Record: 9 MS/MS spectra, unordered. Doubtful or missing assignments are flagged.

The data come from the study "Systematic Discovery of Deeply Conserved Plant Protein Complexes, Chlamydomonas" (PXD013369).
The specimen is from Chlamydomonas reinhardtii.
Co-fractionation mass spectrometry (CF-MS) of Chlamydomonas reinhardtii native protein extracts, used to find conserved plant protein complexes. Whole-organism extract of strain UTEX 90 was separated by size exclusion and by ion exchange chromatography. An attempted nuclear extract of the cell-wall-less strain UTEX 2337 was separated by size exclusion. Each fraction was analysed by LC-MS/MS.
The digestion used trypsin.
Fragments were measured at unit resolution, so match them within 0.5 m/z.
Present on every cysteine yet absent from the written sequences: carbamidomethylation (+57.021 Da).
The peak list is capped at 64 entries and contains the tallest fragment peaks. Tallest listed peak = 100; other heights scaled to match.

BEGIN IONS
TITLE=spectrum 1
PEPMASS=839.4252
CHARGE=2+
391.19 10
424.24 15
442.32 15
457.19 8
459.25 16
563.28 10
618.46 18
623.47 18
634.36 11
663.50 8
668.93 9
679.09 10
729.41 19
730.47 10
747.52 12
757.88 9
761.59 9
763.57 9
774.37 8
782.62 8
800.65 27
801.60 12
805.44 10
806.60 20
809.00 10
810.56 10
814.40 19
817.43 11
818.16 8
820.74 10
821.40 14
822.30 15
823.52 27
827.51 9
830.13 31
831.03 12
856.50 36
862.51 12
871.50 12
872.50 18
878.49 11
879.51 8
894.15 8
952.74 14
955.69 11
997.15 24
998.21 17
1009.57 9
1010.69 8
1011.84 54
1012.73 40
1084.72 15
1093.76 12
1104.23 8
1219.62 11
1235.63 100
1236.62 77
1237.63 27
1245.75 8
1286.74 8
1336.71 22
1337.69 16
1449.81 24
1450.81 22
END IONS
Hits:
- KVLTPEMMLAGDSER picked at isotope +1, 99%
Interpreted peaks:
391.19 y3
424.24 b4-H2O
442.32 b4
563.28 y5
618.46 y11++
634.36 y6
668.93 y12++
729.41 y7-H2O
730.47 y7-H2O isotope
747.52 y7
782.62 b7-NH3
830.13 p-H2O++
878.49 y8
879.51 y8 isotope
1009.57 y9
1235.63 y11
1236.62 y11 isotope
1286.74 b12
1336.71 y12
1337.69 y12 isotope
1449.81 y13
1450.81 y13 isotope

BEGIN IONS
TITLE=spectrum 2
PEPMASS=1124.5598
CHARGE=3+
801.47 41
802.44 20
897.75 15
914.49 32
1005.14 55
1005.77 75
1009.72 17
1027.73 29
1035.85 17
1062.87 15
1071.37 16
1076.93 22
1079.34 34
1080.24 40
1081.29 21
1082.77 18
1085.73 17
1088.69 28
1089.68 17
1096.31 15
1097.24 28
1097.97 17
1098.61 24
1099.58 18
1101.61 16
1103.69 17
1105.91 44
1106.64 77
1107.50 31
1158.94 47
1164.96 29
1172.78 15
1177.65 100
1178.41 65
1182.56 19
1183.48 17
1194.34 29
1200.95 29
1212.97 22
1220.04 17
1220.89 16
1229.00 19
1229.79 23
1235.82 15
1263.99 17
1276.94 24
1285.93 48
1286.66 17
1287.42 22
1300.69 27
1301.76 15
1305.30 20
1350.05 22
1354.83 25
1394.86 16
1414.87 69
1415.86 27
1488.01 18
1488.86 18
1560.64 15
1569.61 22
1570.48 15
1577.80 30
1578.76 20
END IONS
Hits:
- VAPHEVIVGWFATGSELYNSDALIQEFYSK picked at isotope +1, 90%
Interpreted peaks:
801.47 y6
802.44 y6 isotope
897.75 b17++
914.49 y7
1088.69 b10
1089.68 b10 isotope
1098.61 y9
1099.58 y9 isotope
1172.78 b22++
1235.82 b11
1263.99 y22++
1285.93 b24++
1300.69 y11
1301.76 y11 isotope
1350.05 b25++
1488.01 b27++
1569.61 b28++
1577.80 y13
1578.76 y13 isotope

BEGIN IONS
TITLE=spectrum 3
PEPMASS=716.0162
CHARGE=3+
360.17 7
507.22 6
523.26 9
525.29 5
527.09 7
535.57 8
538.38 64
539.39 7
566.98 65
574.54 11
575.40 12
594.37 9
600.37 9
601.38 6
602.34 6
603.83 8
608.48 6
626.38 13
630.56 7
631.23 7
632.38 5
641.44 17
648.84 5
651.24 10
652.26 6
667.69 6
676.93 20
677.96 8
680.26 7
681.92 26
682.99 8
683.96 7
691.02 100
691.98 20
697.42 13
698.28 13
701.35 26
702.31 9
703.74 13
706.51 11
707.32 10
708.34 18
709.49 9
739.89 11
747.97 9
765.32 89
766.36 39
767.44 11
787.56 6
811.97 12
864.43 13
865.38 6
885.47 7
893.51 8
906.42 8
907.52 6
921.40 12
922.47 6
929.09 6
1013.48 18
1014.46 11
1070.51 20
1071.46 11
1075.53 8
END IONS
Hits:
- LSQKDEPSGAGPGGVGGGAYAGGR picked at isotope +1, 99%
Interpreted peaks:
360.17 y4
507.22 b10++
523.26 y5
538.38 y13++
566.98 y14++
575.40 b12-H2O++
594.37 y6
602.34 y15++
603.83 b13-H2O++
641.44 b14++
651.24 y7
681.92 b15-H2O++
691.02 b15++
701.35 b6
702.31 b6 isotope
708.34 y8
709.49 y8 isotope
747.97 b17++
765.32 y9
766.36 y9 isotope
787.56 y19++
811.97 b19++
864.43 y10
865.38 y10 isotope
885.47 b8
893.51 b20++
921.40 y11
922.47 y11 isotope
929.09 b21++
1013.48 b10
1014.46 b10 isotope
1070.51 b11
1071.46 b11 isotope
1075.53 y13

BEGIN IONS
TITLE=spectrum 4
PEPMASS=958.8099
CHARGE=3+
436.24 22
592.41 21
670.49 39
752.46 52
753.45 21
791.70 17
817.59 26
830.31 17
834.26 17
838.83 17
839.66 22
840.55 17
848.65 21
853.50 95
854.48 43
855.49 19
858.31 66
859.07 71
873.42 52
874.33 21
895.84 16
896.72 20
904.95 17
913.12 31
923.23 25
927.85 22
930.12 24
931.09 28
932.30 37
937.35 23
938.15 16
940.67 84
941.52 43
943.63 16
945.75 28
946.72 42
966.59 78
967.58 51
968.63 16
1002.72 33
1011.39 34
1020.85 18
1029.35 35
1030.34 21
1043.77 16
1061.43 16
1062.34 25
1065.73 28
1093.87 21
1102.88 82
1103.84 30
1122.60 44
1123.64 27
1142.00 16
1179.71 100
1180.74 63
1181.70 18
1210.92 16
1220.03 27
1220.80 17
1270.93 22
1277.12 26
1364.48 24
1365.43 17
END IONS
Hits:
- DKIEAIFGSSFNTN[+0.9840]GLGGVLTCGVTGMK, 60%
- DKIEAIFGSSFNTNGLGGVLTCGVTGMK picked at isotope +1, 15%
- DKIEAIFGSSFN[+0.9840]TNGLGGVLTCGVTGMK, 15%
Interpreted peaks for the first candidate:
436.24 y4
592.41 y6
670.49 b6
752.46 y7
753.45 y7 isotope
817.59 b7
839.66 b16-H2O++
848.65 b16++
853.50 y8
854.48 y8 isotope
896.72 b18-H2O++
943.63 b9-H2O
966.59 y9
967.58 y9 isotope
1002.72 b20-H2O++
1011.39 b20++
1029.35 y21++
1062.34 b21++
1065.73 y10
1102.88 y22++
1122.60 y11
1123.64 y11 isotope
1179.71 y12
1180.74 y12 isotope
1270.93 b25++

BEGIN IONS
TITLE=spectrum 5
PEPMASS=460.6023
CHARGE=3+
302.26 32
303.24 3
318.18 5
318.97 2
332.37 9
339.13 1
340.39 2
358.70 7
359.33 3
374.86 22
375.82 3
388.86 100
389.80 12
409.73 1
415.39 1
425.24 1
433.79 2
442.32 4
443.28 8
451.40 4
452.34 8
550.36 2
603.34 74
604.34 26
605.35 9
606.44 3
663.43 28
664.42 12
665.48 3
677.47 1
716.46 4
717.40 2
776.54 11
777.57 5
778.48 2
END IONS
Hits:
- VRFFIIPDMLK picked at isotope +1, 75%
Interpreted peaks:
302.26 y5++
332.37 b5++
358.70 y6++
388.86 b6++
550.36 b4
603.34 y5
604.34 y5 isotope
663.43 b5
664.42 b5 isotope
716.46 y6
717.40 y6 isotope
776.54 b6
777.57 b6 isotope

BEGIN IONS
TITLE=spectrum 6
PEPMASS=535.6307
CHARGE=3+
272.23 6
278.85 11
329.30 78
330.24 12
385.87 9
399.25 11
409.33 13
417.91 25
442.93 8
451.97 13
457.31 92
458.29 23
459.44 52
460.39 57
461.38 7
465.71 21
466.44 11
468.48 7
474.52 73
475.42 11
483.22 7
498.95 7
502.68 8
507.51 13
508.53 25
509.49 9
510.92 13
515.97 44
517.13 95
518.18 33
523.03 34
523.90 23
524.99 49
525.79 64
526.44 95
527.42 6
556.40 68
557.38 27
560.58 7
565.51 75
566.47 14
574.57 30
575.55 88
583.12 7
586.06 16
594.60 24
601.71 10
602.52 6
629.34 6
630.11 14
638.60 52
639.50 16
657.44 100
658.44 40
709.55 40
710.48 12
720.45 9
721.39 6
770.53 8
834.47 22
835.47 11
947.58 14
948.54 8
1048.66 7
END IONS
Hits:
- LPHQIMNITVQGPR picked at isotope +1, 99%
Interpreted peaks:
272.23 y2
278.85 y5++
329.30 y3
385.87 y7++
417.91 b7++
442.93 y8++
457.31 y4
474.52 b8++
508.53 y9++
515.97 b9-H2O++
524.99 b9++
556.40 y5
557.38 y5 isotope
574.57 b10++
638.60 b11++
657.44 y6
658.44 y6 isotope
720.45 b6
770.53 y7
834.47 b7
835.47 b7 isotope
947.58 b8
948.54 b8 isotope
1048.66 b9

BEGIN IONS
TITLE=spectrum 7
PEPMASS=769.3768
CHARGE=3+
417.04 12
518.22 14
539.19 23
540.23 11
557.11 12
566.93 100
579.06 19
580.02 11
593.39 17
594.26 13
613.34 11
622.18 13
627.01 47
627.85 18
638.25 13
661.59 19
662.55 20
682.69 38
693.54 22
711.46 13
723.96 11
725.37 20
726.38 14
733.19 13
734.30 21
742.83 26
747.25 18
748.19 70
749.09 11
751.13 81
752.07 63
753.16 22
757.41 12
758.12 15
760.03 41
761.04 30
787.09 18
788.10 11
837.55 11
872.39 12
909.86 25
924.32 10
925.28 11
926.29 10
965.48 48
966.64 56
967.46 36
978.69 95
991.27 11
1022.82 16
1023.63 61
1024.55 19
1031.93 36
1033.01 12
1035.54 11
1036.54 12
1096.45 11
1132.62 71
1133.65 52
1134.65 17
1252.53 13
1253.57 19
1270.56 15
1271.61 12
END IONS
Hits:
- FLLNMQHSEGIYM[+15.9949]SVTGHPK picked at isotope +1, 98%
Interpreted peaks:
539.19 y5
540.23 y5 isotope
627.01 b11-H2O++
638.25 y6
682.69 y18+++
711.46 y13++
725.37 y7
747.25 b6
872.39 y8
909.86 y16++
966.64 y17++
1031.93 b18++
1035.54 y9
1270.56 b11
1271.61 b11 isotope

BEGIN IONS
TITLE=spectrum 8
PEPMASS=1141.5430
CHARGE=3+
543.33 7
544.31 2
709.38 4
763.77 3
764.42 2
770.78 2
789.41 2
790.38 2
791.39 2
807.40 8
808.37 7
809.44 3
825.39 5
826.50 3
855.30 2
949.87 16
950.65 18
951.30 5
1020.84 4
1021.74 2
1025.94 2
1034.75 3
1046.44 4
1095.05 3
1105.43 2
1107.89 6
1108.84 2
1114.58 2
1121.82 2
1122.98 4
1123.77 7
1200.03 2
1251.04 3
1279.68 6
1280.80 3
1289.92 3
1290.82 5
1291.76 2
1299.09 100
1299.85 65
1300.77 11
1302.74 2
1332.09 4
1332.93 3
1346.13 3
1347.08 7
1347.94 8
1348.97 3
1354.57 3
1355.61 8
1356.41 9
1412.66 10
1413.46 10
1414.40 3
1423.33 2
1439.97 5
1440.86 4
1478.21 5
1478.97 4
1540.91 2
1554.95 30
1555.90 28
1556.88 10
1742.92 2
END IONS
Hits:
- ESSYMNIPTIAFCDTDSPLTHVDVAIPANN[+0.9840]K picked at isotope +1, 45%
- ESSYMNIPTIAFCDTDSPLTHVDVAIPAN[+0.9840]NK picked at isotope +1, 45%
Interpreted peaks for the first candidate:
807.40 b7-H2O
825.39 b7
826.50 b7 isotope
1200.03 y22++
1279.68 y12
1280.80 y12 isotope
1299.09 y24++
1354.57 b12
1355.61 y25++
1412.66 y26++
1478.21 y27++

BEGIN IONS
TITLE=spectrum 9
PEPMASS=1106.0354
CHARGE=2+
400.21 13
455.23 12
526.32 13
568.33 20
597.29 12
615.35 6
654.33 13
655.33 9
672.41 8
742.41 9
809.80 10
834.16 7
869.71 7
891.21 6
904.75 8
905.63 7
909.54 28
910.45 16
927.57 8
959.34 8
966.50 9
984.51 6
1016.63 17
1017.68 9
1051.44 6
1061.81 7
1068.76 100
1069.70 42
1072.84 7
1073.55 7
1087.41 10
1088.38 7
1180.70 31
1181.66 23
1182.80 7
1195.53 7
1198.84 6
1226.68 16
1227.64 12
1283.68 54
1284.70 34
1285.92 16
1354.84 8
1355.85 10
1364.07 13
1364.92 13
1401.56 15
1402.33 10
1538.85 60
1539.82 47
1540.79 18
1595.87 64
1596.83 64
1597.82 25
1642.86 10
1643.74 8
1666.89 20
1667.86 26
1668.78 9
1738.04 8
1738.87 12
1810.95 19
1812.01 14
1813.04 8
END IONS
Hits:
- ASATAAAAGPSAGPLGGCSSPAPGAR picked at isotope +1, 99%
Interpreted peaks:
400.21 y4
455.23 b6-H2O
526.32 b7-H2O
568.33 y6
597.29 b8-H2O
615.35 b8
654.33 b9-H2O
672.41 b9
742.41 y8
834.16 y19++
869.71 y20++
909.54 b12-H2O
910.45 b12-H2O isotope
927.57 b12
966.50 b13-H2O
984.51 b13
1016.63 y11
1017.68 y11 isotope
1226.68 y13
1227.64 y13 isotope
1283.68 y14
1284.70 y14 isotope
1354.84 y15
1538.85 y17
1539.82 y17 isotope
1595.87 y18
1596.83 y18 isotope
1642.86 b20
1643.74 b20 isotope
1666.89 y19
1667.86 y19 isotope
1738.04 y20
1810.95 b22
1812.01 b22 isotope